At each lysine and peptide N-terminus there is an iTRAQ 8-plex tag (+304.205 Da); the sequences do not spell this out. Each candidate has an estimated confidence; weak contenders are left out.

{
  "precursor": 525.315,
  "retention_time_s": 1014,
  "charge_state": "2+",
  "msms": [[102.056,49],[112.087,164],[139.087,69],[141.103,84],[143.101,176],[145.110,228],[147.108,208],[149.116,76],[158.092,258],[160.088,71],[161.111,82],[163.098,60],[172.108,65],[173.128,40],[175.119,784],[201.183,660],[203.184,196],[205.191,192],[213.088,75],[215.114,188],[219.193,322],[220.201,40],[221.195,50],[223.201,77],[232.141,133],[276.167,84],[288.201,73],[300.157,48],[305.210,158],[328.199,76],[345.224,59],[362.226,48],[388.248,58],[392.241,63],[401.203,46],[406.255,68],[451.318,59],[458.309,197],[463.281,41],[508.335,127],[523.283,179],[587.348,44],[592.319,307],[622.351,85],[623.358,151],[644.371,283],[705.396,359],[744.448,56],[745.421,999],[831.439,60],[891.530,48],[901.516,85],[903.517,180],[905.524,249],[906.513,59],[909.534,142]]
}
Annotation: 102.056 -> E immonium | 112.087 -> R-NH3 immonium | 158.092 -> y1-NH3 | 175.119 -> y1 | 215.114 -> y2-NH3 | 232.141 -> y2 | 300.157 -> int(GEL) | 305.210 -> tag ion | 328.199 -> y3-NH3 | 345.224 -> y3 | 406.255 -> b1 | 458.309 -> y4 | 463.281 -> b2 | 587.348 -> y5 | 592.319 -> b3 | 644.371 -> y6 | 705.396 -> b4
ID: TGELLGR
Confidence: firm, 99%
Formula: C38[13C]7H80N13[15N]O14
Residues whose order the peaks leave open: none

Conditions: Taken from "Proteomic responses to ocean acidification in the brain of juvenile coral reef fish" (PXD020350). Taxon: Acanthochromis polyacanthus. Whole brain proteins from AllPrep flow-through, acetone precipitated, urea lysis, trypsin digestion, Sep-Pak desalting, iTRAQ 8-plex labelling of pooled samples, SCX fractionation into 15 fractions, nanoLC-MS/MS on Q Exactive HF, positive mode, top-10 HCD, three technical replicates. Sample details: material: whole brain; time: juvenile, 5 weeks old; extract: protein, tryptic peptides, SCX fractionated; mixed channels: control and elevated CO2 (short-term, long-term, inter-generational) for sensitive and tolerant parental phenotypes. Digestion enzyme: trypsin. The instrument used was Q Exactive HF.